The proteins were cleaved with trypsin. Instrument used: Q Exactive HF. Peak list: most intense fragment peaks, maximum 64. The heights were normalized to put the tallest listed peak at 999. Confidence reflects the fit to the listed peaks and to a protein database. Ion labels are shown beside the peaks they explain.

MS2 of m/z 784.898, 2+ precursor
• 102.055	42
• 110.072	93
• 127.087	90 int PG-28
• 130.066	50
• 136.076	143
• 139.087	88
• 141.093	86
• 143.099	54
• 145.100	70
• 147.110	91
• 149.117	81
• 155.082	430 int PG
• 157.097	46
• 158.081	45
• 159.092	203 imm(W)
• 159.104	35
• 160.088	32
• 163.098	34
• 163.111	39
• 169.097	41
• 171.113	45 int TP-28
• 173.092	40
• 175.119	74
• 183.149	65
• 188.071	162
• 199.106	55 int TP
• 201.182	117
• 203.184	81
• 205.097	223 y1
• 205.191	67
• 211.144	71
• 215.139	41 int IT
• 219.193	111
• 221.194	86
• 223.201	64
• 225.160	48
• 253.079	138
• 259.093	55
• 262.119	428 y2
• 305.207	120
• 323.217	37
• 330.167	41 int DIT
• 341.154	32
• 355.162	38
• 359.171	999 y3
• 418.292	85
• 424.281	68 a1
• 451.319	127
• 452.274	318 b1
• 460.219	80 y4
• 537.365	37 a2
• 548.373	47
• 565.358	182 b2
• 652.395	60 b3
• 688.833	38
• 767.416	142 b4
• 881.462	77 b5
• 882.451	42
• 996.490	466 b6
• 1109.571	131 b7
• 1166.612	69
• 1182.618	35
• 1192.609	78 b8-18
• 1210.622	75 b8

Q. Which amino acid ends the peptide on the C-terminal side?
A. Tryptophan (W).

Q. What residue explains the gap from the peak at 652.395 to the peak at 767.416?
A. They sit 115.021 apart, and that matches aspartate (D) (residue mass 115.027).

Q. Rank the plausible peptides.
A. [iTRAQ8plex]-FLSDNDITPGW
Est. probability: 99%

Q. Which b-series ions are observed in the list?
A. b1, b2, b3, b4, b5, b6, b7 and b8.

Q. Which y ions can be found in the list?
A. y1, y2, y3 and y4.